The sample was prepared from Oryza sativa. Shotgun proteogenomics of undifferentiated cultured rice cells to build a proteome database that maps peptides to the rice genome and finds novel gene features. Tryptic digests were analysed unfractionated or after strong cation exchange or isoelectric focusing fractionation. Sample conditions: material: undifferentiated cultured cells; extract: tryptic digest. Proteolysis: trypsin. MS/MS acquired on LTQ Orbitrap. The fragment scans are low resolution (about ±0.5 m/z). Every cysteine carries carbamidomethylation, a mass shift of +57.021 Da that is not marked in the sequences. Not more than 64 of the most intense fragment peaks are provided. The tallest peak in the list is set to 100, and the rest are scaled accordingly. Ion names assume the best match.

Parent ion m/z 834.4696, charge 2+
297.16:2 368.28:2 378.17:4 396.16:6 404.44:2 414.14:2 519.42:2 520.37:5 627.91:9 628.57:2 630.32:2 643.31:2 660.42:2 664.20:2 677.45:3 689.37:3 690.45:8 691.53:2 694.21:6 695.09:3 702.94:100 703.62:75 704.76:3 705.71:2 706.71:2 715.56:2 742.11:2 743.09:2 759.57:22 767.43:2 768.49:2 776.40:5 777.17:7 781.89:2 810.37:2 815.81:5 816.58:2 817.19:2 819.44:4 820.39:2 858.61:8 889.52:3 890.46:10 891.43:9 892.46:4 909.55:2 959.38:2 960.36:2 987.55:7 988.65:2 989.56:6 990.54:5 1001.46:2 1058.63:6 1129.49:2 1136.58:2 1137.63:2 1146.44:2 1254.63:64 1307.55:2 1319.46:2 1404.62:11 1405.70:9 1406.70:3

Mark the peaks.
mz,ion
759.57,y7
858.61,y8 +V
987.55,y9 +E
1058.63,y10 +A
1254.63,y12 +PV
627.91,y12^2
677.45,y13^2 +V
414.14,b4
810.37,b8
909.55,b9 +V
297.16,b3-H2O
396.16,b4-H2O
989.56,b10-NH3
990.54,b10-NH3+i

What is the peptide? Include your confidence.
INSVPVAEVPSLLSSR
Probability: 99%
Not ruled out: none